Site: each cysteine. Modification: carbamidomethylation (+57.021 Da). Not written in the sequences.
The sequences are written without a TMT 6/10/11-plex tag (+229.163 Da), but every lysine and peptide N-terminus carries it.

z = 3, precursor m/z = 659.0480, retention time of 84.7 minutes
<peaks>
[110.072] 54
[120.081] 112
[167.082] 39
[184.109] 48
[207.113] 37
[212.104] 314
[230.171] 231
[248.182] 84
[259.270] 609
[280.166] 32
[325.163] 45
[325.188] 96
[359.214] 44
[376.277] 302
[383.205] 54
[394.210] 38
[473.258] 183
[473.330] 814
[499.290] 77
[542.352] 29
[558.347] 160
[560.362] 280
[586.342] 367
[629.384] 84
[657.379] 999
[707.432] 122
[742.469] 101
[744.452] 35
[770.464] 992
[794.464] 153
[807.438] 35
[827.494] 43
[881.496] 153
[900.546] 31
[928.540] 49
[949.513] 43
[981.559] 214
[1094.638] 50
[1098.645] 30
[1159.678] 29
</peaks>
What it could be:
* ENIALPNLSSFSPK [very high, 99%]
Elemental formula: C84[13C]8H149N19[15N]2O26 | Monoisotopic mass: 1974.1192 Da | Mass error: +1.5 ppm | Protein: Ribose import ATP-binding protein RbsA (rbsA, P36947) | Precursor neutral mass: 1974.122 Da | Order taken from the database: P6-N7
Matched peaks: 120.081 = imm. F; 184.109 = internal PN-CO; 212.104 = internal PN; 230.171 = intact tag; 325.188 = internal LPN; 359.214 = b1; 376.277 = y1; 473.258 = b2; 473.330 = y2; 542.352 = y3-H2O; 558.347 = a3; 560.362 = y3; 586.342 = b3; 629.384 = a4; 657.379 = b4; 707.432 = y4; 742.469 = a5; 770.464 = b5; 794.464 = y5; 881.496 = y6; 981.559 = b7; 1094.638 = b8

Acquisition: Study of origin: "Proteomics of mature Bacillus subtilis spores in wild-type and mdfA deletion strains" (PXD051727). Sampled organism(s): Bacillus subtilis PY79. Recorded for this sample: strain: PY79; material: mature spores; extract: high pH reversed-phase peptide fraction; fraction: 6. For digestion, trypsin was used. Instrument: Orbitrap Fusion.